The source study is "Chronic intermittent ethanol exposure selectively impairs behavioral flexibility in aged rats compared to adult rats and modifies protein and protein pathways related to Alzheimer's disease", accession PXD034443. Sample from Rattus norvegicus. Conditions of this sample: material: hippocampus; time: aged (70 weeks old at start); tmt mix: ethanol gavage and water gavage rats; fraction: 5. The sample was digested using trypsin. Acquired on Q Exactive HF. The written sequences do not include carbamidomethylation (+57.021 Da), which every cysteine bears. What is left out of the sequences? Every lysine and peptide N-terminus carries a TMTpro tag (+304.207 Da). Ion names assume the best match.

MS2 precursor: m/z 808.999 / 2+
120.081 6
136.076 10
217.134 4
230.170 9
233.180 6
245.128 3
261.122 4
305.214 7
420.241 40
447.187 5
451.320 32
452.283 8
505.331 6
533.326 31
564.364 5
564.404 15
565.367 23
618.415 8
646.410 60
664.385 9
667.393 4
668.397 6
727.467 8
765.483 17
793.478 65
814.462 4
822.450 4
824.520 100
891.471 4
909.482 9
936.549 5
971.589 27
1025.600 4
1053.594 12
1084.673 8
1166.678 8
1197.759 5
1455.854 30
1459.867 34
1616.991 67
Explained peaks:
y1+ +K	451.320
y2+ +I	564.404
y3+ +Y	727.467
y4+ +P	824.520
y5+ +F	971.589
y6+ +L	1084.673
y7+ +I	1197.759
b1+ +D	420.241
b2+ +I	533.326
b3+ +L	646.410
b4+ +F	793.478
b6+ +PY	1053.594
b7+ +I	1166.678
a2+	505.331
a3+	618.415
a4+	765.483
a6+	1025.600
precursor+	1616.991
internal-FP-CO	217.134
internal-FP	245.128
internal-PY	261.122
imm. F	120.081
imm. Y	136.076
whole tag	305.214
Top hit: DILFPYIK, confident
Modified residues: only the fixed ones | Theoretical neutral mass: 1615.9835 Da | Explained intensity: 77% | From protein: Enolase-phosphatase E1 (Enoph1, Q5PPH0) | Position in protein: 29-36 | Measured neutral mass: 1615.983 Da | Stretches of unproven order: none